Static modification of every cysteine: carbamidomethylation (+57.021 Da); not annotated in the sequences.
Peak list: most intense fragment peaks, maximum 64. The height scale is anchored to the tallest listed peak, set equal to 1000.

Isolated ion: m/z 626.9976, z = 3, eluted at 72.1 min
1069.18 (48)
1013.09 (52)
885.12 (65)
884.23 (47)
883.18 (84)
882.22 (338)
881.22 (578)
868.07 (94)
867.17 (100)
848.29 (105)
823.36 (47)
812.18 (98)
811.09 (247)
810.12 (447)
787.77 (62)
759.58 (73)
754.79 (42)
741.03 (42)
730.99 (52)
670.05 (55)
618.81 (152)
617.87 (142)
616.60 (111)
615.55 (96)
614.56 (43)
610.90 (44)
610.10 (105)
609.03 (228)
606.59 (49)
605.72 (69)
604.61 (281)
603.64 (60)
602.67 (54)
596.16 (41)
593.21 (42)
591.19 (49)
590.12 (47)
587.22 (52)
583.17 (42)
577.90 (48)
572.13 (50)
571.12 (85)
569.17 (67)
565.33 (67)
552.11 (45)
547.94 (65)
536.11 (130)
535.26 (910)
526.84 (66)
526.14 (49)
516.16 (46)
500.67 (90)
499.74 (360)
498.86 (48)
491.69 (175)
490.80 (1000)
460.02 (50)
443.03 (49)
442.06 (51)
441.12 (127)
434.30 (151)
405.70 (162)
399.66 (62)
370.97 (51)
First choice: PAPAYAVAGSIAPYFVER
Probability correct: 85%
Next best: nothing close
Modified residues: none
Formula: C89H131N21O24
Calculated mass: 1877.9676 Da
Explained intensity: 53%
Bond coverage: 4 of 17
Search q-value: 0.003
Fragment annotation:
1069.18 (48) = ?
1013.09 (52) = ?
885.12 (65) = ?
884.23 (47) = ?
883.18 (84) = ?
882.22 (338) = y7+ M+1
881.22 (578) = y7+
868.07 (94) = ?
867.17 (100) = ?
848.29 (105) = ?
823.36 (47) = ?
812.18 (98) = ?
811.09 (247) = y6+ M+1
810.12 (447) = y6+
787.77 (62) = ?
759.58 (73) = ?
754.79 (42) = ?
741.03 (42) = ?
730.99 (52) = ?
670.05 (55) = b7+
618.81 (152) = ?
617.87 (142) = ?
616.60 (111) = ?
615.55 (96) = ?
614.56 (43) = ?
610.90 (44) = ?
610.10 (105) = ?
609.03 (228) = ?
606.59 (49) = ?
605.72 (69) = ?
604.61 (281) = ?
603.64 (60) = ?
602.67 (54) = ?
596.16 (41) = ?
593.21 (42) = ?
591.19 (49) = ?
590.12 (47) = ?
587.22 (52) = ?
583.17 (42) = ?
577.90 (48) = ?
572.13 (50) = ?
571.12 (85) = b6+
569.17 (67) = ?
565.33 (67) = ?
552.11 (45) = ?
547.94 (65) = ?
536.11 (130) = ?
535.26 (910) = b12++
526.84 (66) = ?
526.14 (49) = ?
516.16 (46) = ?
500.67 (90) = ?
499.74 (360) = b11++
498.86 (48) = ?
491.69 (175) = ?
490.80 (1000) = b11-H2O++
460.02 (50) = ?
443.03 (49) = ?
442.06 (51) = ?
441.12 (127) = y7++
434.30 (151) = b10-H2O++
405.70 (162) = y6++
399.66 (62) = ?
370.97 (51) = ?

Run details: Cleavage enzyme: trypsin. Fragmentation: CID. Expect fragment mass errors of up to 0.5 m/z.